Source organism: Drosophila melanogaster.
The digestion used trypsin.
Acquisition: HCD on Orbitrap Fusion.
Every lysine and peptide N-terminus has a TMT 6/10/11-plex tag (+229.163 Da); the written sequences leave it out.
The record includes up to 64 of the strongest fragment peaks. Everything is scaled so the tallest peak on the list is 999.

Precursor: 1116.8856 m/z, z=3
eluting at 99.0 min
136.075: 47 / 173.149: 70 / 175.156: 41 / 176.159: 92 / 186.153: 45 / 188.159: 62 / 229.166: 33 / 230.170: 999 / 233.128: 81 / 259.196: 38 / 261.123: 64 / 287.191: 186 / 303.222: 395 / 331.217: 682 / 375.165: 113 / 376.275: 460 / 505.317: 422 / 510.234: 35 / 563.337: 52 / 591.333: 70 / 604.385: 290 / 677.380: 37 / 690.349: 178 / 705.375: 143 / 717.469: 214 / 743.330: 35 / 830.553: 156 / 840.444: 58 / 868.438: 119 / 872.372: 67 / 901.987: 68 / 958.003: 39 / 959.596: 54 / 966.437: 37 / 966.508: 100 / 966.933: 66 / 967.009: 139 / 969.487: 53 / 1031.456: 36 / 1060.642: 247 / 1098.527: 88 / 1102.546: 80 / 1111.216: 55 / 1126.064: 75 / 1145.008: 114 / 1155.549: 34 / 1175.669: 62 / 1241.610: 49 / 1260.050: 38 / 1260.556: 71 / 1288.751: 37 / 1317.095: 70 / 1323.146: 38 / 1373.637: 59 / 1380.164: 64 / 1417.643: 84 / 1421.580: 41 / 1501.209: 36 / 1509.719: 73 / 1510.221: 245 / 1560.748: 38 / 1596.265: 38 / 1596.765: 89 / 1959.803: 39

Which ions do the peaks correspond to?
Y immonium = 136.075, whole tag = 230.170, int PY-CO = 233.128, int PY = 261.123, a(1) = 303.222, b(1) = 331.217, int PYN = 375.165, y(1) = 376.275, y(2) = 505.317, a(3) = 563.337, b(3) = 591.333, y(3) = 604.385, a(4) = 677.380, b(4) = 705.375, y(4) = 717.469, y(5) = 830.553, a(5) = 840.444, b(5) = 868.438, y(13)^2 = 901.987, y(14)-NH3^2 = 958.003, y(6) = 959.596, b(14)^2 = 966.437, y(14)^2 = 966.508, b(14)^2 isotope = 966.933, y(14)^2 isotope = 967.009, b(6) = 969.487, y(7) = 1060.642, b(7) = 1098.527, precursor-NH3^3 = 1111.216, y(17)^2 = 1126.064, b(17)^2 = 1145.008, b(8) = 1155.549, y(8) = 1175.669, b(19)^2 = 1260.050, b(19)^2 isotope = 1260.556, y(9) = 1288.751, b(10) = 1417.643, y(23)-NH3^2 = 1501.209, y(23)^2 = 1509.719, y(23)^2 isotope = 1510.221

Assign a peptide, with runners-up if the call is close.
TPYNYTEGFDENRDELDTELLVEK, 99%

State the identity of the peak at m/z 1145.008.
m/z 1145.008 = b(17)^2; the first 17 residues (TPYNYTEGFDENRDELD), charge 2+.

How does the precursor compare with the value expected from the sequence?
With a calculated m/z of 1116.8890, the error comes to -3.0 ppm.